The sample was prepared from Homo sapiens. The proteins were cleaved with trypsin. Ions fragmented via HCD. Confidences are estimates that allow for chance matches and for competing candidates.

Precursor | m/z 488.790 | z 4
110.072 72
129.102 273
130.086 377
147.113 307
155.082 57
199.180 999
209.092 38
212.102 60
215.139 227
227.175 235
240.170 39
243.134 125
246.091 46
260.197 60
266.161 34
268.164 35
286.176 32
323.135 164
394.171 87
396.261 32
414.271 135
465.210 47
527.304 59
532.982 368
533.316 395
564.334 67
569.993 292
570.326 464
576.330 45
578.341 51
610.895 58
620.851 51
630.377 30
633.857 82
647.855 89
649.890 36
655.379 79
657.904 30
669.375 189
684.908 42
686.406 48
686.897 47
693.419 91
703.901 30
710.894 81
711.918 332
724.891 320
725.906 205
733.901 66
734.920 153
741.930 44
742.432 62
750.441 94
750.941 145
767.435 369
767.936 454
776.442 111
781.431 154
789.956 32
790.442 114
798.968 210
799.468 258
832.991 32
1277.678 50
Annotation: y(1) = 147.113, y(2) = 260.197, y(4) = 414.271, y(12)^2 = 657.904, y(13)^2 = 693.419, y(14)^2 = 750.441, y(15)^2 = 798.968, y(15)^3 = 532.982, b(2) = 227.175, y(1)-H2O = 129.102, y(1)-NH3 = 130.086, y(4)-H2O = 396.261, y(10)-NH3^2 = 564.334, y(13)-NH3^2 = 684.908, y(14)-NH3^2 = 741.930, b(8)-H2O = 790.442, a(2) = 199.180, int GIP = 268.164, y(15)^3 isotope = 533.316, y(14)-NH3^2 isotope = 742.432, y(14)^2 isotope = 750.941, y(15)^2 isotope = 799.468
Interpretation: LIEPNAAVTRRFGIPGLK - high
Modifications: none
Elemental formula: C89H150N26O23
Share of listed intensity explained: 46%
Species: Homo sapiens
Neutral mass: 1951.131 Da